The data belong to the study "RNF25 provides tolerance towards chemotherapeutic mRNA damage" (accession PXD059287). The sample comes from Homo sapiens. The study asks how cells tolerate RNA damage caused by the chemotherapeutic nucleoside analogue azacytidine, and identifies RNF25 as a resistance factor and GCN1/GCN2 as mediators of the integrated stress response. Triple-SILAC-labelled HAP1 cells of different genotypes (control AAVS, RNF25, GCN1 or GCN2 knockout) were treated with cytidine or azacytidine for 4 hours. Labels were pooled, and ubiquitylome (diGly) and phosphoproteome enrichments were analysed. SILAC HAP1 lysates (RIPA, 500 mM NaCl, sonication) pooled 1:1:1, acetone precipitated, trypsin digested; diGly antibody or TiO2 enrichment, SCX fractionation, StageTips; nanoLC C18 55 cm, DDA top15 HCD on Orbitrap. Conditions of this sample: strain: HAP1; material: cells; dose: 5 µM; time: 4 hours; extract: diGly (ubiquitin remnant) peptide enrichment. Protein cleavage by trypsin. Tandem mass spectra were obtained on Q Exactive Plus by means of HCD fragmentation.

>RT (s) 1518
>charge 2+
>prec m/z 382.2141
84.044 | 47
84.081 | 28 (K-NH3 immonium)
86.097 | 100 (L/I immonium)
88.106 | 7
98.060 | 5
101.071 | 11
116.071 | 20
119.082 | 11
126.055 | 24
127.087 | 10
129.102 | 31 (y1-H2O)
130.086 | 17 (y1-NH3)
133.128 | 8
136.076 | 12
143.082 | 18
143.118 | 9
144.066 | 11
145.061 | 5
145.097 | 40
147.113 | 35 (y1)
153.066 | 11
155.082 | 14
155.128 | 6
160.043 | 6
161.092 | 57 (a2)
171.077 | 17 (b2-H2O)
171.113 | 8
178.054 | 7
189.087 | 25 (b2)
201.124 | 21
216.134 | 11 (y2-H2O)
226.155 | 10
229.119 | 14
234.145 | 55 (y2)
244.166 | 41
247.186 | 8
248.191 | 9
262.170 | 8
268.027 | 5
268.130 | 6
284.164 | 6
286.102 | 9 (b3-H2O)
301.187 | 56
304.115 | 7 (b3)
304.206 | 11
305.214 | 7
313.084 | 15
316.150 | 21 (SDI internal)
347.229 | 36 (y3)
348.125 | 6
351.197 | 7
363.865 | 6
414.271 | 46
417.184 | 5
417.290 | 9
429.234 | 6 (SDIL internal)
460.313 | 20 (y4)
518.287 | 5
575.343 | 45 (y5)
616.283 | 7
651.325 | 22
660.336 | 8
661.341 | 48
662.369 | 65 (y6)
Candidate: TSDILSK
Conf.: firm
Precursor error: +1.7 ppm
Intensity explained: 47%
Backbone bonds with an ion: 6 of 6
Protein match: DNA repair and recombination protein RAD54-like (RAD54L, Q92698)
Protein positions: 396-402
Observed mass: 762.414 Da